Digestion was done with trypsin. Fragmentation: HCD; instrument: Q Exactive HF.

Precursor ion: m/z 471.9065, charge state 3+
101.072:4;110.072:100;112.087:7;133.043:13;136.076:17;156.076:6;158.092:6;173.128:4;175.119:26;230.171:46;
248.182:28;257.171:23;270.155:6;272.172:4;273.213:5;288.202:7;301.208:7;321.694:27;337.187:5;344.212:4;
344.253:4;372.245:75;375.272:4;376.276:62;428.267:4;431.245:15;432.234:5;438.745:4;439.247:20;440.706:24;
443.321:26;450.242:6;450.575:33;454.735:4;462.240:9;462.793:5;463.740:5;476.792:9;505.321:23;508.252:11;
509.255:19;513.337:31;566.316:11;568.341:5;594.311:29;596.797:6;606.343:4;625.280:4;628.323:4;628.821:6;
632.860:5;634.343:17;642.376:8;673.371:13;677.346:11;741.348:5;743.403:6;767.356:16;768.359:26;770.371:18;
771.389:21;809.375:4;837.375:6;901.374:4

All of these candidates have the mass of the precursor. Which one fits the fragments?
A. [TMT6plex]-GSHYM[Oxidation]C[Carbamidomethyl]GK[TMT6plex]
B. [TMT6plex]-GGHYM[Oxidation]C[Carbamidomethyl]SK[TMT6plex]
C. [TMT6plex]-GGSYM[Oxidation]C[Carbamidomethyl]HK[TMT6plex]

C. Number of matched b and y ions: 1 for A, 3 for B and 10 for C.

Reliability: near certain, 99%
Annotated peaks: 376.276 = y_1, 513.337 = y_2, 257.171 = y_2 2+, 673.371 = y_3, 337.187 = y_3 2+, 344.212 = b_2, 431.245 = b_3, 594.311 = b_4, 741.348 = b_5, 901.374 = b_6, 677.346 = b_5-CH4SO, 837.375 = b_6-CH4SO, 566.316 = a_4, 450.575 = p-CH4SO 3+, 110.072 = immonium H, 133.043 = immonium C(cam), 136.076 = immonium Y, 230.171 = intact tag